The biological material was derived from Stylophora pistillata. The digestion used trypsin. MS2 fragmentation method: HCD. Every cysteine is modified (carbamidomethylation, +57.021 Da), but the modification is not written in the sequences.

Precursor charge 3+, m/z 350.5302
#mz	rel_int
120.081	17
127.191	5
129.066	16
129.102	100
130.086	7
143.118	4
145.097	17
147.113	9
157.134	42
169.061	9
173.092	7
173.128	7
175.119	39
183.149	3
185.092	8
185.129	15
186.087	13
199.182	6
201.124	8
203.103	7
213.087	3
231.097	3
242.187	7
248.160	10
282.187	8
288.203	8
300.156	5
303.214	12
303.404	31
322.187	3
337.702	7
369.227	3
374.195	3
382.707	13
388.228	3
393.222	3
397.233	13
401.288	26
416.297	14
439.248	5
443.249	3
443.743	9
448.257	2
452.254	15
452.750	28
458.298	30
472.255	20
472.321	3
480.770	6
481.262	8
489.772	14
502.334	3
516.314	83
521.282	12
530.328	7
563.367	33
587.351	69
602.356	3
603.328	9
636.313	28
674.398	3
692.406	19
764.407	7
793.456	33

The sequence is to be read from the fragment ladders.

The precursor ion (m/z 350.5302, charge 3+) has a neutral mass of 1048.569 Da.

Start at 19.018 (water plus a proton) and follow the y series from the C-terminus:
y1 175.119: +156.101 = R
y2 303.214: +128.095 = K
y3 416.297: +113.083 = L/I
y4 563.367: +147.070 = F
y5 692.406: +129.039 = E
y6 793.456: +101.050 = T
Gap between the last y ion and the whole peptide (MH+): 256.12 = perhaps Q + Q

So far the sequence reads [gap 256.12]TEFLKR, with masses in place of the unread parts. Mass does not tell L from I, so L stands for either.

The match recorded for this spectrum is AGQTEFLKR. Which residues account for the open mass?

256.12: AGQ, 256.117 by calculation
The peptide's calculated mass is 1048.567 Da.

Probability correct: 99%
Fragment annotation: F immonium at 120.081; b_2 at 129.066; y_1 at 175.119; y_4^2 at 282.187; y_2 at 303.214; y_5-18^2 at 337.702; y_6-18^2 at 388.228; y_6^2 at 397.233; y_3 at 416.297; y_7-18^2 at 452.254; y_7-17^2 at 452.750; y_8-18^2 at 480.770; y_8-17^2 at 481.262; y_8^2 at 489.772; y_4 at 563.367; y_5-18 at 674.398; y_5 at 692.406; y_6 at 793.456